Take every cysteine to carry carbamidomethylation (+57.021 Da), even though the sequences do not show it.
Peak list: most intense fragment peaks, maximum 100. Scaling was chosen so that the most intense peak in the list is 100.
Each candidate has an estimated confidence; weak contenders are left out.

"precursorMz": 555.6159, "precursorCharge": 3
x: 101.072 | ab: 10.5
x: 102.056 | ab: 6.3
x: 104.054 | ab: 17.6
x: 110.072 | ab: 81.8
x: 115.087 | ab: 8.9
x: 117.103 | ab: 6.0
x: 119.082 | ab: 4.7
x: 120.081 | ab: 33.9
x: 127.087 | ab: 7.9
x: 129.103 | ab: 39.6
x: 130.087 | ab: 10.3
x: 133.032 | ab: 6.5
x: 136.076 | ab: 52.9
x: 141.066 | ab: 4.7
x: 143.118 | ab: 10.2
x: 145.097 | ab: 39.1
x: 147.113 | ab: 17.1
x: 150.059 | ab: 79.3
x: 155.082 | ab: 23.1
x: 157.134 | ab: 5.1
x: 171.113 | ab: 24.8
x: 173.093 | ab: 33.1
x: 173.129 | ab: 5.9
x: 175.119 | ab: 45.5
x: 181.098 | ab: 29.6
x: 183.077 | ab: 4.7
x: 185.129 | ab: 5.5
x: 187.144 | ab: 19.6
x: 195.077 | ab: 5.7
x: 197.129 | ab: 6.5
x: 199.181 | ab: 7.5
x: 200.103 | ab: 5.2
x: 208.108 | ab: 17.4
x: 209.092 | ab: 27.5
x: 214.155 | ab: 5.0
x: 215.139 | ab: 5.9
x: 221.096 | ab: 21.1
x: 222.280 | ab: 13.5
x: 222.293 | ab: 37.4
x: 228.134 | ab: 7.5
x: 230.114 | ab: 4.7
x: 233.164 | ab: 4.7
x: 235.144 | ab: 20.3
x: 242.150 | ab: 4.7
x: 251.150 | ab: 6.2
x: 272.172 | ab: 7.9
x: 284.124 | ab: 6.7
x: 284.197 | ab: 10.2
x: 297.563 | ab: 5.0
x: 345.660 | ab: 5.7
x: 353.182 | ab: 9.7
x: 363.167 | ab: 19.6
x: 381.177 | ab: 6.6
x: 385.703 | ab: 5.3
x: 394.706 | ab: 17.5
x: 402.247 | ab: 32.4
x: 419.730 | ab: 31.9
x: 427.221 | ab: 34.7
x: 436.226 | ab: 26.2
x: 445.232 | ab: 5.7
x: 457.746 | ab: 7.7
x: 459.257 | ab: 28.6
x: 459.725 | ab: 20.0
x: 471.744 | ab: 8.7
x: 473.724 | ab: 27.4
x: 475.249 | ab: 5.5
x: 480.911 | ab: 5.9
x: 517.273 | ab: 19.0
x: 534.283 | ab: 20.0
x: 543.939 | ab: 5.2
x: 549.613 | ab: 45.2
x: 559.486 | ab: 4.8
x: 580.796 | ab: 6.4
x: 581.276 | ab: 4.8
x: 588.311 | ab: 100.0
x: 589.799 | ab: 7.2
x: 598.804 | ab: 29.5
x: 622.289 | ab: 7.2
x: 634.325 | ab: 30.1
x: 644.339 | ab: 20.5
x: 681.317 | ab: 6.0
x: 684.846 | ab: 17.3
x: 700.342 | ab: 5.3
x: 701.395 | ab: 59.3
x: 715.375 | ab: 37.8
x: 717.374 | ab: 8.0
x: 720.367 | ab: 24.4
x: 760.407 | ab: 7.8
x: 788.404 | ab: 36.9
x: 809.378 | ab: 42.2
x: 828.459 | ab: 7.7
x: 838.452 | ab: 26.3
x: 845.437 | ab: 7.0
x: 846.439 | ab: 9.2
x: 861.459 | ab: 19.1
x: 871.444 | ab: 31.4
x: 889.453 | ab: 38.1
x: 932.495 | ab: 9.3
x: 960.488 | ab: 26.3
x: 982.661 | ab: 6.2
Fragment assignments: a1 at 101.072, immonium E at 102.056, immonium H at 110.072, y1 at 175.119, b2-18 at 208.108, b2-17 at 209.092, b4-17 at 381.177, y3 at 402.247, y7^2 at 419.730, b9-18^2 at 473.724, y8-17^2 at 475.249, y4 at 517.273, y9^2 at 534.283, precursor-18^3 at 549.613, y5 at 588.311, y10-18^2 at 589.799, y10^2 at 598.804, y11^2 at 634.325, b7-18 at 681.317, y12^2 at 684.846, y6 at 701.395, y13^2 at 720.367, b8-18 at 809.378, y7 at 838.452
Match: QPATAETQHIADQVR
How sure: firm, 99%
Error: -1.2 ppm | Cleavages seen: 11 of 14 | Protein: Cystatin-B (CSTB, P04080) | Location: 10-24 | Measured neutral mass: 1663.826 Da | Residues the ladder does not order: Q1-P2, T7-Q8, Q13-V14

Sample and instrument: Material from Homo sapiens was analysed. Conditions of this sample: material: bladder tissue; method: LC-MS/MS, Q Exactive HF. MS2 fragmentation method: HCD.